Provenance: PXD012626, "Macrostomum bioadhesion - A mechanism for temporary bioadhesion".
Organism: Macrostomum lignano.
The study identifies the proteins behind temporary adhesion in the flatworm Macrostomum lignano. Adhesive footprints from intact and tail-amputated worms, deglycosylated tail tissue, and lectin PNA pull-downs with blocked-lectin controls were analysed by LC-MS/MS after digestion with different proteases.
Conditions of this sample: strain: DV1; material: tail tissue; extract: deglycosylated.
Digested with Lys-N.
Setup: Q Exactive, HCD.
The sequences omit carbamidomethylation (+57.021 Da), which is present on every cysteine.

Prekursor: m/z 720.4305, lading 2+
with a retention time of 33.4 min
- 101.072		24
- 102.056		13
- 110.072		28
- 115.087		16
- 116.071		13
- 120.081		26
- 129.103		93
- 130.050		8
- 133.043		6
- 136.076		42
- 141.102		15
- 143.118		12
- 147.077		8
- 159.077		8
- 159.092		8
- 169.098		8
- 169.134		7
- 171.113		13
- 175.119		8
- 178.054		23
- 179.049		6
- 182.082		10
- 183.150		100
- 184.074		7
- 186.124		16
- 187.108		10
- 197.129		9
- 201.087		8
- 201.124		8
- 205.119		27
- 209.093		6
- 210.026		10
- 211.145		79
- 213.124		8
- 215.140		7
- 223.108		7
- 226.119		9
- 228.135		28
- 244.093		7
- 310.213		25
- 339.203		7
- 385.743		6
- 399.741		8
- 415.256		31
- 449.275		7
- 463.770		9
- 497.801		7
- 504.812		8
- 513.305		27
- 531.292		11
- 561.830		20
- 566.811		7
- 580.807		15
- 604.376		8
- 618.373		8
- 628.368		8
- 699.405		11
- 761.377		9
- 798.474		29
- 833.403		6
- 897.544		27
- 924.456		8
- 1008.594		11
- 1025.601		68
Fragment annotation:
205.119	y2 +VS
415.256	y4 +PI
628.368	b5
699.405	b6 +A
798.474	b7 +V
399.741	b7²⁺
897.544	b8 +V
449.275	b8²⁺
1025.601	b9 +Q
513.305	b9²⁺
561.830	b10²⁺ +P
618.373	b11²⁺ +I
187.108	y2-H2O
310.213	internal-PIV
339.203	internal-QPI
101.072	immonium Q
102.056	immonium E
Best candidate: KKELEAVVQPIVS, secure
Modified residues: none | Elemental formula: C65H114N16O20 | Precursor error: +4.8 ppm | Explained intensity: 31% | Cleavages seen: 7 of 12 | Measured neutral mass: 1438.846 Da | Stretches of unproven order: K1-E5, V12-S13